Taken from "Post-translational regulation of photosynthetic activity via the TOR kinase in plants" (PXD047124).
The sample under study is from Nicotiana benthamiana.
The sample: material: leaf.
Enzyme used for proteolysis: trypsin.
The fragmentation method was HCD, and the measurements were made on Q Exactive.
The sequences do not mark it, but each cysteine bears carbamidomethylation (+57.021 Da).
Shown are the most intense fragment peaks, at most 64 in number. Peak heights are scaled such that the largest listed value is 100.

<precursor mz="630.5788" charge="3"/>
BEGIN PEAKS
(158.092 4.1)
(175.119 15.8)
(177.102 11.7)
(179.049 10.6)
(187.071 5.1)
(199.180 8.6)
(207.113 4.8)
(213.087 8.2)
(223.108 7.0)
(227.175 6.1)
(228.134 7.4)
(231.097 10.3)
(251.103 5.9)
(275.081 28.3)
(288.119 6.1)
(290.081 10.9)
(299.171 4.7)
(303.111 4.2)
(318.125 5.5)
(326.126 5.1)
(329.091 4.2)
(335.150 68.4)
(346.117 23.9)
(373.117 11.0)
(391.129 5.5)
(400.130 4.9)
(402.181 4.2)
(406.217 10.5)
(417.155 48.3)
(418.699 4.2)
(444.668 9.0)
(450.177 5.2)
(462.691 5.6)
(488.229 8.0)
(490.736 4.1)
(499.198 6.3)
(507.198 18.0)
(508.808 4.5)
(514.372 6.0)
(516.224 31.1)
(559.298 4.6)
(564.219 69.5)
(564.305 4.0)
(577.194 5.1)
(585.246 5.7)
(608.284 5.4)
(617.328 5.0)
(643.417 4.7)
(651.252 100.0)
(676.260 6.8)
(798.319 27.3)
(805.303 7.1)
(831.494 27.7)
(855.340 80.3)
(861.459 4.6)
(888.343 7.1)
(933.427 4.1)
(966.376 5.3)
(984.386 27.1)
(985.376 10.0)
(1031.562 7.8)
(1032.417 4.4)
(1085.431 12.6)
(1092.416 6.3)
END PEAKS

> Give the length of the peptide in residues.
17 residues.

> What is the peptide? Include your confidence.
{"NCAAVCETEGFSGGDCR": "99%"}

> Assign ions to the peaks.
{"175.12": "y1", "335.15": "y2", "450.18": "y3", "507.20": "y4", "564.22": "y5", "651.25": "y6", "326.13": "y6 2+", "798.32": "y7", "855.34": "y8", "984.39": "y9", "1085.43": "y10", "888.34": "y16 2+", "275.08": "b2", "346.12": "b3", "417.16": "b4", "516.22": "b5", "676.26": "b6", "805.30": "b7", "1092.42": "b10", "158.09": "y1-NH3", "966.38": "y9-H2O", "329.09": "b3-NH3", "400.13": "b4-NH3", "499.20": "b5-NH3", "318.13": "a3", "488.23": "a5", "187.07": "internal EG", "213.09": "internal ET-H2O", "231.10": "internal ET", "288.12": "internal TEG", "290.08": "internal CE", "303.11": "internal CAA", "373.12": "internal CET-H2O", "391.13": "internal CET", "402.18": "internal CAAV"}